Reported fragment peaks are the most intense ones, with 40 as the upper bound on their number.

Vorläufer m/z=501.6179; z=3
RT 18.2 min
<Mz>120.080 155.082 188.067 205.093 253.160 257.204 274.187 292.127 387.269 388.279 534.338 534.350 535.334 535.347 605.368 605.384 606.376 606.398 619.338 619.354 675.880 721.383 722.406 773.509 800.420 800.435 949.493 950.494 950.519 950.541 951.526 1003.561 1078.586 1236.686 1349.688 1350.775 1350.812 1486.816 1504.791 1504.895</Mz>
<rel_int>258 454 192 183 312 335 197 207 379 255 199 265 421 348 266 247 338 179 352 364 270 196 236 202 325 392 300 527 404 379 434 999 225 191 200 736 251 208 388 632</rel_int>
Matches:
- GPLSAKGTADAFIVR (confidence 90%)
PTMs: none | Formula: C67H111N19O20 | Calculated mass: 1501.8253 Da | Intensity explained: 17% | Bond coverage: 6 of 14 | From protein: Cation-independent mannose-6-phosphate receptor (IGF2R, P11717) | Residues: 1025-1039 | Order not shown by the fragments: G1-P2, L3-K6, G7-D10, V14-R15
Fragment annotation: 120.080 F immonium, 155.082 b2, 274.187 y2, 387.269 y3, 534.338 y4, 605.384 y5, 606.398 y5+i, 949.493 y9

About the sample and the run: Sampled organism(s): Homo sapiens. Sample details: run type: fraction series; strain: IHW09063; material: HLA-homozygous B lymphoblastoid cells; medium: RPMI with 15% fetal bovine serum and sodium pyruvate; extract: HLA-DQ-bound peptides (SPVL3 antibody affinity eluate); fraction: RP-HPLC fraction 21. No protease digestion was performed before the peptides were measured. Instrument used: TripleTOF 5600.